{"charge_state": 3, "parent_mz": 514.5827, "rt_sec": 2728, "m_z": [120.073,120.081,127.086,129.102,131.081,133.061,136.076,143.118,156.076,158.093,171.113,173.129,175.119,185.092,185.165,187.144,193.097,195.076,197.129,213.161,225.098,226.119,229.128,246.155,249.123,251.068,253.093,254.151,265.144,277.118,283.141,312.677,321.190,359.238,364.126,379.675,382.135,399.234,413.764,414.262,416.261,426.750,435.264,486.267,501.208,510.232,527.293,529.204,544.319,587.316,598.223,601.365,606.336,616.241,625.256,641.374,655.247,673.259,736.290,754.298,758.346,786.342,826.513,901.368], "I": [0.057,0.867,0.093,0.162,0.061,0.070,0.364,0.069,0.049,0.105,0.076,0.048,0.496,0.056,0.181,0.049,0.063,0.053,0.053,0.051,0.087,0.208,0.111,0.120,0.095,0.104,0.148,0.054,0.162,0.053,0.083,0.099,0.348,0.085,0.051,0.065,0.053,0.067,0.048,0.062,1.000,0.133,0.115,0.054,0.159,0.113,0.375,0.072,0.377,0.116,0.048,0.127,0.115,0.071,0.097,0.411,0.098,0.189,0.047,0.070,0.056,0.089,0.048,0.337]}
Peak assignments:
* 175.12 = y1
* 246.16 = y2
* 359.24 = y3
* 416.26 = y4
* 544.32 = y5
* 641.37 = y6
* 321.19 = y6++
* 277.12 = b2
* 529.20 = b4
* 616.24 = b5
* 673.26 = b6
* 786.34 = b7
* 901.37 = b8
* 158.09 = y1-NH3
* 229.13 = y2-NH3
* 399.23 = y4-NH3
* 527.29 = y5-NH3
* 312.68 = y6-NH3++
* 598.22 = b5-H2O
* 655.25 = b6-H2O
* 249.12 = a2
* 501.21 = a4
* 758.35 = a7
* 143.12 = int(GI-CO)
* 171.11 = int(GI)
* 225.10 = int(HS)
* 226.12 = int(PQ)
* 253.09 = int(DH)
* 283.14 = int(PQG)
* 364.13 = int(EDH-H2O)
* 382.14 = int(EDH)
* 120.08 = immonium F
Candidate peptides: {"FEDHSGIDPQGLAR": 0.99}
PTMs: none
Elemental formula: C66H100N20O23
Theoretical neutral mass: 1540.7270 Da
Intensity explained: 69%
Neutral mass: 1540.726 Da

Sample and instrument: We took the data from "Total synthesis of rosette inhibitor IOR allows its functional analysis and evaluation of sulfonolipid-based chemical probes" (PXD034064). enzyme=trypsin.